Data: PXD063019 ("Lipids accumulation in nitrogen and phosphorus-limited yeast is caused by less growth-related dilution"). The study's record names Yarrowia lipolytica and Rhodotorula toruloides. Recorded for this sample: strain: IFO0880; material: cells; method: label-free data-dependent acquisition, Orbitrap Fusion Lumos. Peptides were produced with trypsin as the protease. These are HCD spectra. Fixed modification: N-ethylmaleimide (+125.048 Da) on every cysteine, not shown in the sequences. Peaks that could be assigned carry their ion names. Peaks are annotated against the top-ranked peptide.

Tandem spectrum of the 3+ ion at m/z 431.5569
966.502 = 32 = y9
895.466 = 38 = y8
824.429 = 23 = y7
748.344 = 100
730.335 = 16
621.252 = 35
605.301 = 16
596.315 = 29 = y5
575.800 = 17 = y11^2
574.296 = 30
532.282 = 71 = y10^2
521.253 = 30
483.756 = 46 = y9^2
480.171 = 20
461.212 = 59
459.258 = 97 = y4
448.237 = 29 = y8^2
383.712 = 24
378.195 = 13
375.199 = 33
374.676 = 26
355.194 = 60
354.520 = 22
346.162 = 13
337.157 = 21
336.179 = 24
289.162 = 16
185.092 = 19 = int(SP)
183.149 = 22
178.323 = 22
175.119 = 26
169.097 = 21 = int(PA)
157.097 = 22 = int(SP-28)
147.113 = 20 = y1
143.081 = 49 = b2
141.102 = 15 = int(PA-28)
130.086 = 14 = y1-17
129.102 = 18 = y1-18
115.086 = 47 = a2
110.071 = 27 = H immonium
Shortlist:
1) AASPAADIHPNTK (99%)
Mass error: -2.5 ppm
Neutral mass: 1291.649 Da
Order not shown by the fragments: D7-I8, P10-T12